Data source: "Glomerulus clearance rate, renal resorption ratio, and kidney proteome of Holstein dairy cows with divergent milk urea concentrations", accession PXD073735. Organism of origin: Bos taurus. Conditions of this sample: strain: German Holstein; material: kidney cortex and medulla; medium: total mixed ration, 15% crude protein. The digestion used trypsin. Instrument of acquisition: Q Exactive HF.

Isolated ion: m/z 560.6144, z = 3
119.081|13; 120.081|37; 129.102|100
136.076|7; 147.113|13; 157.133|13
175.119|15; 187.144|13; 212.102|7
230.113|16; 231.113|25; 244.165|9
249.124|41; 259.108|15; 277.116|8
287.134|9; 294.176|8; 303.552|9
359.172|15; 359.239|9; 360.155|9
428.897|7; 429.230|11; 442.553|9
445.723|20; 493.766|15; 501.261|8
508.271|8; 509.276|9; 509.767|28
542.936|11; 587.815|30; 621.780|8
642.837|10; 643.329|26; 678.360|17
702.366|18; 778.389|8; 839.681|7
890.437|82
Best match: EFTQGVKPDW(+31.99)TIAR (high)
Modified residues: dioxidation on W10 | Precursor mass error: -6.0 ppm | Explained intensity: 56% | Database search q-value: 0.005 | Organism: Bos taurus | Neutral mass: 1678.821 Da
Peak identities:
119.081|13 <?>; 120.081|37 <immonium F>; 129.102|100 <?>
136.076|7 <?>; 147.113|13 <?>; 157.133|13 <?>
175.119|15 <y(1)>; 187.144|13 <?>; 212.102|7 <int(TQ-H2O)>
230.113|16 <int(TQ)>; 231.113|25 <?>; 244.165|9 <?>
249.124|41 <a(2)>; 259.108|15 <b(2)-H2O>; 277.116|8 <b(2)>
287.134|9 <int(TQG)>; 294.176|8 <?>; 303.552|9 <?>
359.172|15 <?>; 359.239|9 <y(3)>; 360.155|9 <b(3)-H2O>
428.897|7 <?>; 429.230|11 <?>; 442.553|9 <?>
445.723|20 <y(7)^2>; 493.766|15 <?>; 501.261|8 <y(8)-NH3^2>
508.271|8 <?>; 509.276|9 <?>; 509.767|28 <y(8)^2>
542.936|11 <?>; 587.815|30 <y(10)^2>; 621.780|8 <?>
642.837|10 <y(11)-H2O^2>; 643.329|26 <y(11)-NH3^2>; 678.360|17 <y(5)>
702.366|18 <y(12)^2>; 778.389|8 <?>; 839.681|7 <?>
890.437|82 <y(7)>